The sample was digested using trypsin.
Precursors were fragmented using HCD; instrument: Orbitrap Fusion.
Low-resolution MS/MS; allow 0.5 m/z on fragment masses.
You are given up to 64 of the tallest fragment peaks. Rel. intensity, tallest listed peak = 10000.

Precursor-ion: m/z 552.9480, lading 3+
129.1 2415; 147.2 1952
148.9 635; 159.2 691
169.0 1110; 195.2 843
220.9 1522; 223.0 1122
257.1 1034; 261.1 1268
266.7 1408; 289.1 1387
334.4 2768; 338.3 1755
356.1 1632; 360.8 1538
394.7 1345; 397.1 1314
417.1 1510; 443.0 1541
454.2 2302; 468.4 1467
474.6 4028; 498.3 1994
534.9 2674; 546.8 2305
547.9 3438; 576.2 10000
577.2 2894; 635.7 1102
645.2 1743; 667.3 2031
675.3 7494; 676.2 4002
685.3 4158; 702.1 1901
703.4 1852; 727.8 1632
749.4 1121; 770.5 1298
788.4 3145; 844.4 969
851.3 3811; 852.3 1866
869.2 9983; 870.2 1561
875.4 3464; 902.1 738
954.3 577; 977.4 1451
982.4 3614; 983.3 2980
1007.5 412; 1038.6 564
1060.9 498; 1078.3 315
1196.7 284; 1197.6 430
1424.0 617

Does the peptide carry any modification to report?
Yes, this peptide has cyclisation to pyroglutamate on the N-terminus.

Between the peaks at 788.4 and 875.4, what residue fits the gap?
Gap of 87.0 observed, consistent with residue mass 87.0 for serine (S).

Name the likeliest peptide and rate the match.
(-17.03)-QGSGRESPSLVSREGK
Match probability: 99%

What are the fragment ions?
y5+ = 576.2, b9+ = 869.2, y6+ = 675.3, b7+ = 685.3, y6+ iso1 = 676.2, b9-H2O+ = 851.3, b10+ = 982.4, y8+ = 875.4, y7+ = 788.4, y5+ iso1 = 577.2, y1+ = 147.2, b9-H2O+ iso1 = 852.3, y6++ = 338.3, b14++ = 727.8, b9+ iso1 = 870.2, y5++ = 289.1, y7++ = 394.7, y11+++ = 397.1, b2+ = 169.0